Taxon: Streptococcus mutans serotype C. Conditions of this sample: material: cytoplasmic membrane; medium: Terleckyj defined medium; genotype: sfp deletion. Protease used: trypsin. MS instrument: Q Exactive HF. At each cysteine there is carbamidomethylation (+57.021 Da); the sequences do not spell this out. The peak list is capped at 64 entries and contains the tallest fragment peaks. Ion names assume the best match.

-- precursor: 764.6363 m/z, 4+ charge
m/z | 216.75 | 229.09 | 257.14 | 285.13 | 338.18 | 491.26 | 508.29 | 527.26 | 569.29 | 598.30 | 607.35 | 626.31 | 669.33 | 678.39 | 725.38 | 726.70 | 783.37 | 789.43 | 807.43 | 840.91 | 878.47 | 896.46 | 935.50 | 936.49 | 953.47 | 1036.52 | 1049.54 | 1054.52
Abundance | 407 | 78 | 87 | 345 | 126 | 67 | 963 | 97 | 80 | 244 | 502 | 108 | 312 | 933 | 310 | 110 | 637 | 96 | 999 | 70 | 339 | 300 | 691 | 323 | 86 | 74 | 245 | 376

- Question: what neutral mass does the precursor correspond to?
  That works out to 3054.516 Da: (m/z − 1.00728) × 4.

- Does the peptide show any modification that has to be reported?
  No, nothing to report.

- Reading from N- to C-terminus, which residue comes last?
  R, that is, arginine.

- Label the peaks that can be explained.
  229.09 (internal NN); 257.14 (a(2)); 285.13 (b(2)); 338.18 (y(2)); 491.26 (y(4)-NH3); 508.29 (y(4)); 527.26 (b(4)); 569.29 (internal PKDVE); 598.30 (b(5)); 607.35 (y(5)); 626.31 (internal PKDVEG); 669.33 (b(6)); 678.39 (y(6)); 726.70 (b(21)+++); 783.37 (b(7)); 789.43 (y(7)-H2O); 807.43 (y(7)); 878.47 (y(8)); 896.46 (b(8)); 935.50 (y(9)); 953.47 (b(9)); 1036.52 (b(10)-H2O); 1049.54 (y(10)); 1054.52 (b(10))

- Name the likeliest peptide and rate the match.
  HFELAANIGTPKDVEGVNNNGAEAVGLYR, probability 0.99

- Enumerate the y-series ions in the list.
  y2, y4, y5, y6, y7, y8, y9 and y10.

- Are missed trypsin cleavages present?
  Yes: after K12 (1 in all).